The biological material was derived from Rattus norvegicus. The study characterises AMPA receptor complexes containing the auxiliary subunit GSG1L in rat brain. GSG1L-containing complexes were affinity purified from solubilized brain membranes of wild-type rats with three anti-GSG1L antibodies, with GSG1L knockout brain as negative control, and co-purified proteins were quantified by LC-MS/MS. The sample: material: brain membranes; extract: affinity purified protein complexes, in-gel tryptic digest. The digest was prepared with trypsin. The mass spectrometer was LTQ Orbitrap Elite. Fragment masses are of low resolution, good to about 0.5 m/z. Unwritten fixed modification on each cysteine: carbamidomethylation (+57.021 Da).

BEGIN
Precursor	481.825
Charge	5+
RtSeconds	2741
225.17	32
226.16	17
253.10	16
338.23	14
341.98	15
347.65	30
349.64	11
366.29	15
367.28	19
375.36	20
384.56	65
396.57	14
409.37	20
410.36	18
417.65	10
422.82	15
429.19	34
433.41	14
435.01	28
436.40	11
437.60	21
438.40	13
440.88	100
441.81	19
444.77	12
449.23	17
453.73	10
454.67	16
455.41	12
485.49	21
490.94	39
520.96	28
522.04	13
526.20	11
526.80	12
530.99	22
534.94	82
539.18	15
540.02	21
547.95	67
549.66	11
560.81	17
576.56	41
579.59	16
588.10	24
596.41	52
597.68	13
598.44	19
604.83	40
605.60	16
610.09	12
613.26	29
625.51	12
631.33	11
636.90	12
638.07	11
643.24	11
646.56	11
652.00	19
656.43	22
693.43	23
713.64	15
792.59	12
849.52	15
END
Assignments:
338.23	y2
490.94	y7^2
547.95	y8^2
604.83	y9^2
526.20	b4
656.43	b11^2
Best candidate: (+27.99)-THMQDLKDVTNNVHYENYR
P(correct): 0.60
Other candidates: THMQDLKDVT(+27.99)NNVHYENYR (0.20); none of these (0.20)
The peaks do not settle the modification site.